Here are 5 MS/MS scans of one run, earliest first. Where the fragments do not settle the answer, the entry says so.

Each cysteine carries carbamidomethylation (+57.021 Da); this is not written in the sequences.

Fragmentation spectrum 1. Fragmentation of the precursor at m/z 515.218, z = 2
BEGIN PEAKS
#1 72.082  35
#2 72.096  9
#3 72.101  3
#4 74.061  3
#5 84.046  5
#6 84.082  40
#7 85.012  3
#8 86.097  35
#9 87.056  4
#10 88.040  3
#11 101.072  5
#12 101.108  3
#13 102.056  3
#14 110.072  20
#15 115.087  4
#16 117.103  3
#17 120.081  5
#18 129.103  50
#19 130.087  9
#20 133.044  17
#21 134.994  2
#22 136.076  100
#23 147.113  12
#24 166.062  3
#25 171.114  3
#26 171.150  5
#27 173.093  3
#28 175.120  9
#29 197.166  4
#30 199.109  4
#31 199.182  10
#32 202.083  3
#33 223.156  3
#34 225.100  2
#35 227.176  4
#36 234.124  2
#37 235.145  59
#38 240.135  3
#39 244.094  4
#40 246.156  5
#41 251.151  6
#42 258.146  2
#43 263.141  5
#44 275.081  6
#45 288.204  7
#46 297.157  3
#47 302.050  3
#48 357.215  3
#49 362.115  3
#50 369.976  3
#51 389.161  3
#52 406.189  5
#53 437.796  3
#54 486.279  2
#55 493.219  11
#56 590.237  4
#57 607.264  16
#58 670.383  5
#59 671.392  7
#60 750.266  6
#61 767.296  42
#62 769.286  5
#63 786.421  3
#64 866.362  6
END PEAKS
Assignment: YVCNSCGR[+14.0157]
P(correct): 0.55
Other candidates: none close
Marked peaks:
BEGIN PEAKS
#1 72.082  35 V immonium
#2 72.096  9 ?
#3 72.101  3 ?
#4 74.061  3 ?
#5 84.046  5 ?
#6 84.082  40 ?
#7 85.012  3 ?
#8 86.097  35 ?
#9 87.056  4 N immonium
#10 88.040  3 ?
#11 101.072  5 ?
#12 101.108  3 ?
#13 102.056  3 ?
#14 110.072  20 ?
#15 115.087  4 ?
#16 117.103  3 ?
#17 120.081  5 ?
#18 129.103  50 ?
#19 130.087  9 ?
#20 133.044  17 C(cam) immonium
#21 134.994  2 ?
#22 136.076  100 Y immonium
#23 147.113  12 ?
#24 166.062  3 ?
#25 171.114  3 ?
#26 171.150  5 ?
#27 173.093  3 ?
#28 175.120  9 ?
#29 197.166  4 ?
#30 199.109  4 ?
#31 199.182  10 ?
#32 202.083  3 int NS
#33 223.156  3 ?
#34 225.100  2 ?
#35 227.176  4 ?
#36 234.124  2 ?
#37 235.145  59 a2
#38 240.135  3 ?
#39 244.094  4 ?
#40 246.156  5 y2
#41 251.151  6 ?
#42 258.146  2 ?
#43 263.141  5 b2
#44 275.081  6 int CN
#45 288.204  7 ?
#46 297.157  3 ?
#47 302.050  3 ?
#48 357.215  3 ?
#49 362.115  3 int CNS
#50 369.976  3 ?
#51 389.161  3 y3-NH3
#52 406.189  5 y3
#53 437.796  3 ?
#54 486.279  2 ?
#55 493.219  11 y4
#56 590.237  4 y5-NH3
#57 607.264  16 y5
#58 670.383  5 ?
#59 671.392  7 ?
#60 750.266  6 y6-NH3
#61 767.296  42 y6
#62 769.286  5 ?
#63 786.421  3 ?
#64 866.362  6 y7
END PEAKS

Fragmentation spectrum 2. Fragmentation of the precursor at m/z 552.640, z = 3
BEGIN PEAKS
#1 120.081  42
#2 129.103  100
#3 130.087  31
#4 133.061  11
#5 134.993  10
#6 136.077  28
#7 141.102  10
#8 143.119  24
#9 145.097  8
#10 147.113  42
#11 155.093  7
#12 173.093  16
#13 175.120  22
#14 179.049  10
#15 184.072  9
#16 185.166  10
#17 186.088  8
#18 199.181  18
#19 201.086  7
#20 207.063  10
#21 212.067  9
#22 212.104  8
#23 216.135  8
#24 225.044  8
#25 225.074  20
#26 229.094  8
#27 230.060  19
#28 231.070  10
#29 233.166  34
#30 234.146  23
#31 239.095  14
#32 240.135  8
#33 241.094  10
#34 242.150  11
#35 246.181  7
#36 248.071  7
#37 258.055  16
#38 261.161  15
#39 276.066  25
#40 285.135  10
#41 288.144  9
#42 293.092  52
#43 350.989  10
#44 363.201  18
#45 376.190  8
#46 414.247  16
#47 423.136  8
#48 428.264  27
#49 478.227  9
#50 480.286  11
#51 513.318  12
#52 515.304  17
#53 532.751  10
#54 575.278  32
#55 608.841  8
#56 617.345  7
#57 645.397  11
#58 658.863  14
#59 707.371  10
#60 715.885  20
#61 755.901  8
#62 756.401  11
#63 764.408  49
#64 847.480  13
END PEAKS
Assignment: KPNTGEGHITYLR[+14.0157]R
P(correct): 0.35
Other candidates: none close
Marked peaks:
BEGIN PEAKS
#1 120.081  42 ?
#2 129.103  100 ?
#3 130.087  31 ?
#4 133.061  11 ?
#5 134.993  10 ?
#6 136.077  28 Y immonium
#7 141.102  10 ?
#8 143.119  24 ?
#9 145.097  8 ?
#10 147.113  42 ?
#11 155.093  7 ?
#12 173.093  16 ?
#13 175.120  22 y1
#14 179.049  10 ?
#15 184.072  9 ?
#16 185.166  10 ?
#17 186.088  8 ?
#18 199.181  18 ?
#19 201.086  7 ?
#20 207.063  10 ?
#21 212.067  9 ?
#22 212.104  8 ?
#23 216.135  8 ?
#24 225.044  8 ?
#25 225.074  20 ?
#26 229.094  8 ?
#27 230.060  19 ?
#28 231.070  10 ?
#29 233.166  34 ?
#30 234.146  23 ?
#31 239.095  14 ?
#32 240.135  8 ?
#33 241.094  10 ?
#34 242.150  11 ?
#35 246.181  7 ?
#36 248.071  7 ?
#37 258.055  16 ?
#38 261.161  15 ?
#39 276.066  25 ?
#40 285.135  10 ?
#41 288.144  9 ?
#42 293.092  52 ?
#43 350.989  10 ?
#44 363.201  18 ?
#45 376.190  8 ?
#46 414.247  16 ?
#47 423.136  8 ?
#48 428.264  27 ?
#49 478.227  9 ?
#50 480.286  11 ?
#51 513.318  12 ?
#52 515.304  17 y8++
#53 532.751  10 ?
#54 575.278  32 ?
#55 608.841  8 ?
#56 617.345  7 ?
#57 645.397  11 ?
#58 658.863  14 y11++
#59 707.371  10 y12-NH3++
#60 715.885  20 y12++
#61 755.901  8 y13-NH3++
#62 756.401  11 y13-NH3++ 13C
#63 764.408  49 y13++
#64 847.480  13 ?
END PEAKS

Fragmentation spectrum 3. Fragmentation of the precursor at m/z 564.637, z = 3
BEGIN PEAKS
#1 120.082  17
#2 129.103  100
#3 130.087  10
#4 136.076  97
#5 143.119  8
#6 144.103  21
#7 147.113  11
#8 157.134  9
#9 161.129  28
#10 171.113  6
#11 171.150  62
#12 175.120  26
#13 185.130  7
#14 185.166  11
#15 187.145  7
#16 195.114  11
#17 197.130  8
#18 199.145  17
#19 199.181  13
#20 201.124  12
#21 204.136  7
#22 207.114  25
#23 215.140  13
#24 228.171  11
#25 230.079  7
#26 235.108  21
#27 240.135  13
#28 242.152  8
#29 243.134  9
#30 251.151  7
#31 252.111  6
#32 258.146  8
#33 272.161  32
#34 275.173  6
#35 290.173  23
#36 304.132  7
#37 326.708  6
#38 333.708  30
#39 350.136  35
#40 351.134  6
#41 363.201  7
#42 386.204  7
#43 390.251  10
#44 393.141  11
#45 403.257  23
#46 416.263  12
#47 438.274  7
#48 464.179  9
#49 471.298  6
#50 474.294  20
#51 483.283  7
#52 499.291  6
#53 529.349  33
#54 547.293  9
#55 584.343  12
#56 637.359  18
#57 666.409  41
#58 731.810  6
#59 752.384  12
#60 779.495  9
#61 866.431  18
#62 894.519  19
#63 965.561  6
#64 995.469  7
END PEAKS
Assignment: VVKEQLENDYALE[+14.0157]K
P(correct): 0.85
Other candidates: none close
Calculated mass: 1690.8778 Da
Stretches of unproven order: K3-Q5
Marked peaks:
BEGIN PEAKS
#1 120.082  17 ?
#2 129.103  100 y1-H2O
#3 130.087  10 y1-NH3
#4 136.076  97 Y immonium
#5 143.119  8 ?
#6 144.103  21 ?
#7 147.113  11 y1
#8 157.134  9 ?
#9 161.129  28 ?
#10 171.113  6 ?
#11 171.150  62 a2
#12 175.120  26 ?
#13 185.130  7 ?
#14 185.166  11 ?
#15 187.145  7 ?
#16 195.114  11 ?
#17 197.130  8 ?
#18 199.145  17 b2
#19 199.181  13 ?
#20 201.124  12 ?
#21 204.136  7 ?
#22 207.114  25 ?
#23 215.140  13 ?
#24 228.171  11 ?
#25 230.079  7 ?
#26 235.108  21 ?
#27 240.135  13 ?
#28 242.152  8 ?
#29 243.134  9 ?
#30 251.151  7 ?
#31 252.111  6 ?
#32 258.146  8 ?
#33 272.161  32 y2-H2O
#34 275.173  6 ?
#35 290.173  23 y2
#36 304.132  7 ?
#37 326.708  6 ?
#38 333.708  30 ?
#39 350.136  35 int DYA
#40 351.134  6 ?
#41 363.201  7 ?
#42 386.204  7 int KEQ
#43 390.251  10 ?
#44 393.141  11 int NDY
#45 403.257  23 y3
#46 416.263  12 ?
#47 438.274  7 b4-H2O
#48 464.179  9 int NDYA
#49 471.298  6 ?
#50 474.294  20 y4
#51 483.283  7 ?
#52 499.291  6 int KEQL
#53 529.349  33 ?
#54 547.293  9 ?
#55 584.343  12 b5
#56 637.359  18 y5
#57 666.409  41 ?
#58 731.810  6 ?
#59 752.384  12 y6
#60 779.495  9 ?
#61 866.431  18 y7
#62 894.519  19 ?
#63 965.561  6 ?
#64 995.469  7 y8
END PEAKS

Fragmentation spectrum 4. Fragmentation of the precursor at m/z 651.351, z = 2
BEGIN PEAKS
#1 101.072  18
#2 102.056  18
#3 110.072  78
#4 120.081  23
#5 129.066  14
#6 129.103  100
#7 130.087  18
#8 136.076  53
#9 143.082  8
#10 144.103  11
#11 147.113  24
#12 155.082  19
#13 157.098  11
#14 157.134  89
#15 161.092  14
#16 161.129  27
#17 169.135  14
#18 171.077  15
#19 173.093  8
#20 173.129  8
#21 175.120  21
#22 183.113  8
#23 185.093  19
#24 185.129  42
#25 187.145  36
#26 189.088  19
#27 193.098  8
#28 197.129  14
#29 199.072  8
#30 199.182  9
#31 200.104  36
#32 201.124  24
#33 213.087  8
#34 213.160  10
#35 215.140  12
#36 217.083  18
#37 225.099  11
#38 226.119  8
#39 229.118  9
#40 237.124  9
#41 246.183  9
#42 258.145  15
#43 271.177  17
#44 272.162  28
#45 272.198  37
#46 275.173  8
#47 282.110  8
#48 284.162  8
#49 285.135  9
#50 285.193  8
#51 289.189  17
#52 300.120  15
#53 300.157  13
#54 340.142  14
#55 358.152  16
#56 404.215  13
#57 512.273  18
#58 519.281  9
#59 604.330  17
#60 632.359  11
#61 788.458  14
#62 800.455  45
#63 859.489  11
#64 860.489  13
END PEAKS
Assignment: not identified

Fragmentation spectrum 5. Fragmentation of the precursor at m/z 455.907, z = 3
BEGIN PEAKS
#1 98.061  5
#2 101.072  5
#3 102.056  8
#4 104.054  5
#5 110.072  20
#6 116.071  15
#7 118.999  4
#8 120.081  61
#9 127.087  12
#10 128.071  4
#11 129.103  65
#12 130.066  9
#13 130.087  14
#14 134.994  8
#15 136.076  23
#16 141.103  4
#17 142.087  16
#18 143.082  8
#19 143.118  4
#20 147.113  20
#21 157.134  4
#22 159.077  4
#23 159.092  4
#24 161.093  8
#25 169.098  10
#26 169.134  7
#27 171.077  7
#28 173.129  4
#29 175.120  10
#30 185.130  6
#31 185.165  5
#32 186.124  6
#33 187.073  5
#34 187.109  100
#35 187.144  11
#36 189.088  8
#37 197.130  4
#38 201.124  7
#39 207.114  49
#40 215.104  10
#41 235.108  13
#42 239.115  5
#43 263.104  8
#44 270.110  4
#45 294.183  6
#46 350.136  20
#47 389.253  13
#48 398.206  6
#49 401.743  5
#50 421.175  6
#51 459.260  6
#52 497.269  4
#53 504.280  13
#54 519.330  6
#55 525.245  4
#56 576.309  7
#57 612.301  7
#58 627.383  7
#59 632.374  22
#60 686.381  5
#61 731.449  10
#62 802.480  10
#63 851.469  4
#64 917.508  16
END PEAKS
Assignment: DVSFDAVKDTVR[+14.0157]
P(correct): 0.35
Other candidates: DVSFDAVKD[+14.0157]TVR (0.30)
Same sequence; the site is what is uncertain.
Marked peaks, assuming the first:
BEGIN PEAKS
#1 98.061  5 ?
#2 101.072  5 ?
#3 102.056  8 ?
#4 104.054  5 ?
#5 110.072  20 ?
#6 116.071  15 ?
#7 118.999  4 ?
#8 120.081  61 F immonium
#9 127.087  12 ?
#10 128.071  4 ?
#11 129.103  65 ?
#12 130.066  9 ?
#13 130.087  14 ?
#14 134.994  8 ?
#15 136.076  23 ?
#16 141.103  4 ?
#17 142.087  16 ?
#18 143.082  8 ?
#19 143.118  4 ?
#20 147.113  20 ?
#21 157.134  4 ?
#22 159.077  4 ?
#23 159.092  4 ?
#24 161.093  8 ?
#25 169.098  10 ?
#26 169.134  7 ?
#27 171.077  7 ?
#28 173.129  4 ?
#29 175.120  10 ?
#30 185.130  6 ?
#31 185.165  5 ?
#32 186.124  6 y3-H2O++
#33 187.073  5 ?
#34 187.109  100 a2
#35 187.144  11 ?
#36 189.088  8 ?
#37 197.130  4 ?
#38 201.124  7 ?
#39 207.114  49 ?
#40 215.104  10 b2
#41 235.108  13 ?
#42 239.115  5 ?
#43 263.104  8 ?
#44 270.110  4 ?
#45 294.183  6 ?
#46 350.136  20 int SFD
#47 389.253  13 y3
#48 398.206  6 ?
#49 401.743  5 y7++
#50 421.175  6 int SFDA
#51 459.260  6 y8++
#52 497.269  4 ?
#53 504.280  13 y4
#54 519.330  6 ?
#55 525.245  4 ?
#56 576.309  7 y10++
#57 612.301  7 ?
#58 627.383  7 ?
#59 632.374  22 y5
#60 686.381  5 ?
#61 731.449  10 y6
#62 802.480  10 y7
#63 851.469  4 ?
#64 917.508  16 y8
END PEAKS

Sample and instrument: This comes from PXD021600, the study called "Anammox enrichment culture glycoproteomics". The study's record names Candidatus Kuenenia stuttgartensis and Candidatus Brocadia sapporoensis. The study characterises the surface-layer protein glycosylation of anammox bacteria, mainly Ca. Kuenenia stuttgartiensis, using a new untargeted glycoproteomics approach that bins glycan masses from high-resolution shotgun proteomics data. Enrichment culture biomass and a gel-isolated putative surface-layer protein of Ca. Brocadia sapporoensis were analysed. The sample: material: enrichment culture biomass. The proteins underwent trypsin digestion. Instrument and fragmentation method: Q Exactive, HCD.